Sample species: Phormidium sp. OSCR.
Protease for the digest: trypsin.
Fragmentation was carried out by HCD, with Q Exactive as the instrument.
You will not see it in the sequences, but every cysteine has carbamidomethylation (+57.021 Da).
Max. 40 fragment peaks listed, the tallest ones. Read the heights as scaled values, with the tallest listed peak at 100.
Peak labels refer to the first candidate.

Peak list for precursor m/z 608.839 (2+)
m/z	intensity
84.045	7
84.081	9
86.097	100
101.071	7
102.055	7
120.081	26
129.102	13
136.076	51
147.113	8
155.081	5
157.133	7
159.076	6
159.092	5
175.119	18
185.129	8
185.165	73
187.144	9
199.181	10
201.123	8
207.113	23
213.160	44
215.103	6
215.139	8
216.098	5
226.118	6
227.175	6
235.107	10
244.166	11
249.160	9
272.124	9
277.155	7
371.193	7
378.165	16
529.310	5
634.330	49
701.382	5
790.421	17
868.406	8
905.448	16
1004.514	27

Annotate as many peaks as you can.
175.119 (y1), 634.330 (y5), 790.421 (y7), 905.448 (y8), 1004.514 (y9), 213.160 (b2), 185.165 (a2), 207.113 (internal FS-CO), 215.103 (internal VD), 226.118 (internal PQ), 235.107 (internal FS), 272.124 (internal VDG), 371.193 (internal VDGV), 84.045 (imm(Q-NH3)), 86.097 (imm(L/I)), 101.071 (imm(Q)), 120.081 (imm(F))

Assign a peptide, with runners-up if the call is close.
VIVDGVPQFSR (99%)

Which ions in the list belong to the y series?
y1, y5, y7, y8 and y9.